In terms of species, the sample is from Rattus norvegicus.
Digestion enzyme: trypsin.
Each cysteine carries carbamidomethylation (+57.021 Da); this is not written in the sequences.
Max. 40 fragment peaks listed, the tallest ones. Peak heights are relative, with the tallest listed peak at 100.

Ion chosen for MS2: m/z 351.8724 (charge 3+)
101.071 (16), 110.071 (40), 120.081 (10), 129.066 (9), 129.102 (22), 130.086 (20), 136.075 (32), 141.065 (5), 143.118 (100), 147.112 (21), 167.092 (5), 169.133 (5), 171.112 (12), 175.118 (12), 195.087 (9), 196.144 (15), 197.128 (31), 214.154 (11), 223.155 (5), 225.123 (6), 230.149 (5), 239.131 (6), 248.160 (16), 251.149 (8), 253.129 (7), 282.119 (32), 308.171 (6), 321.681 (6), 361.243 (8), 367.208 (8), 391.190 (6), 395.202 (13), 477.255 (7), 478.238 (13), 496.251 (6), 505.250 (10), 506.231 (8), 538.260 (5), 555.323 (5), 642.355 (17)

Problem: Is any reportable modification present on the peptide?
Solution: No, there is none to report.

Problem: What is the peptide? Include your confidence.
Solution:
- AVQLSGHLTK (0.99)

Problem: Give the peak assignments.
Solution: 101.071 immonium Q | 110.071 immonium H | 129.102 y1-H2O | 130.086 y1-NH3 | 143.118 a2 | 147.112 y1 | 167.092 int. GH-CO | 171.112 b2 | 195.087 int. GH | 223.155 int. HL-CO | 230.149 y2-H2O | 248.160 y2 | 251.149 int. HL | 282.119 int. SGH | 308.171 int. GHL | 321.681 y6(2+) | 361.243 y3 | 395.202 int. LSGH | 555.323 y5 | 642.355 y6

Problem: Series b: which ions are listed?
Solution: b2.